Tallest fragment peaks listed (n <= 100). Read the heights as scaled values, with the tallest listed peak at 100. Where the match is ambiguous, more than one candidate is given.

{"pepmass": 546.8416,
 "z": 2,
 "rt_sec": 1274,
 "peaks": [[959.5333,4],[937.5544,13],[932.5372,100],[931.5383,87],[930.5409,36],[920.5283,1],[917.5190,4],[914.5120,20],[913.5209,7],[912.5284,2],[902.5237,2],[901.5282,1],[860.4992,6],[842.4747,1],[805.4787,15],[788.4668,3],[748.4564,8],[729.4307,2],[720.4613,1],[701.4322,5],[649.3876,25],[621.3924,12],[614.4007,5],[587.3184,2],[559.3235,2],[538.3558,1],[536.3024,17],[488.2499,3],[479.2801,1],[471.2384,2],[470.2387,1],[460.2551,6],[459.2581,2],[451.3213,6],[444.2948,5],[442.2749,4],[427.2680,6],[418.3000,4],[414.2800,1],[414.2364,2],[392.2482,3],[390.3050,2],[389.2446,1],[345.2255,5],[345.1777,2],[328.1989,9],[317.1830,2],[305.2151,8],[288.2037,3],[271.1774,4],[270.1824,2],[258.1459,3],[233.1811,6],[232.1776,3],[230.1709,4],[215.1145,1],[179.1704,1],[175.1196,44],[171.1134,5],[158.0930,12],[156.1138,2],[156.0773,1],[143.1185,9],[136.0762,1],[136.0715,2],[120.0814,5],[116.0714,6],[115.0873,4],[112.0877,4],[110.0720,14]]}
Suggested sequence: [TMTpro]-SSGIVGIR
Confidence: secure
Close rivals: n/a
PTMs: a TMTpro tag on the N-terminus
Formula: C41[13C]7H86N12[15N]2O14
Error: +5.8 ppm
Bond coverage: 7 of 7
Source protein: Sodium-coupled neutral amino acid transporter 3 (Slc38a3, Q9DCP2)
Position in protein: 119-126
Peak labels: 175.1196 is y1+, 649.3876 is b4+, 536.3024 is b3+, 805.4787 is b6+, 158.0930 is y1-NH3+, 621.3924 is a4+, 328.1989 is y3-NH3+, 305.2151 is intact tag, 748.4564 is b5+, 427.2680 is y4-NH3+, 444.2948 is y4+, 614.4007 is y6+, 701.4322 is y7+, 345.2255 is y3+, 271.1774 is y2-NH3+, 112.0877 is immonium R-NH3, 258.1459 is internal SGI, 288.2037 is y2+, 392.2482 is b1+, 270.1824 is internal GIV, 479.2801 is b2+, 720.4613 is a5+

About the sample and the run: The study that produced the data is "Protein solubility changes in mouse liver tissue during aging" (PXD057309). The biological material was derived from Mus musculus. Experimental condition: run type: fraction series; material: liver; fraction: 40. Digested with trypsin. Fragmentation: HCD; instrument: Orbitrap Exploris 480.